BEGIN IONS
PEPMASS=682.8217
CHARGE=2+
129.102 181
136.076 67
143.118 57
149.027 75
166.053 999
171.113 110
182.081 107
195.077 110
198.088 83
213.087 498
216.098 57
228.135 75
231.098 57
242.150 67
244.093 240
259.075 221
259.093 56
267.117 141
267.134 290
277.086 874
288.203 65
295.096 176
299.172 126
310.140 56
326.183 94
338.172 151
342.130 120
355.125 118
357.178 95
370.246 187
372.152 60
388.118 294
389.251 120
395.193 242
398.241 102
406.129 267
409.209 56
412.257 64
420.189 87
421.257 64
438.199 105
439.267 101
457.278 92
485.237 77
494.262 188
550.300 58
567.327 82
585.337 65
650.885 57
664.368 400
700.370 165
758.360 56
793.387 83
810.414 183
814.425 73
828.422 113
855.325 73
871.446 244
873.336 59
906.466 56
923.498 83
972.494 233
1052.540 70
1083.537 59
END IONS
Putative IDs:
- QSKLQDQIEEM[Oxidation] (confident)
Modifications: oxidation on M11
Formula: C55H93N15O23S
Theoretical neutral mass: 1363.6289 Da
Precursor mass error: -0.1 ppm
Matched intensity: 41%
Bond coverage: 7 of 10
Protein's organism: Caenorhabditis elegans
Termini: one end was not made by the enzyme
Residues the ladder does not order: Q1-S2, K3-L4, I8-E9
Identified fragments: 166.053 (y1), 295.096 (y2), 216.098 (b2), 457.278 (b4), 585.337 (b5), 700.370 (b6), 828.422 (b7), 231.098 (y2-CH4SO), 277.086 (y2-H2O), 406.129 (y3-H2O), 198.088 (b2-H2O), 326.183 (b3-H2O), 439.267 (b4-H2O), 567.327 (b5-H2O), 810.414 (b7-H2O), 923.498 (b8-H2O), 1052.540 (b9-H2O), 357.178 (LQD internal), 370.246 (KLQ internal), 372.152 (QDQ internal), 485.237 (LQDQ internal)

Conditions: The biological material was derived from Caenorhabditis elegans. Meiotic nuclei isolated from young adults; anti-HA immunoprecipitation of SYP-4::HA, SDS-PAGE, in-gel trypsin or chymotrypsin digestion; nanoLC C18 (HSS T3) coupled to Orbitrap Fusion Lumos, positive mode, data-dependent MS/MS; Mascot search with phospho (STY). Sample details: strain: syp-4::ha(ie29); gfp::cosa-1(meIs8); genotype: HA-tagged SYP-4, GFP-tagged COSA-1; material: meiotic nuclei from germline; time: young adult (48 hours after L1); medium: peptone-enriched nematode growth medium with E. coli OP50; treatment: bait: anti-HA antibody (SYP-4::HA); extract: anti-HA immunoprecipitation, in-gel digestion. Enzymatic digestion was performed using chymotrypsin.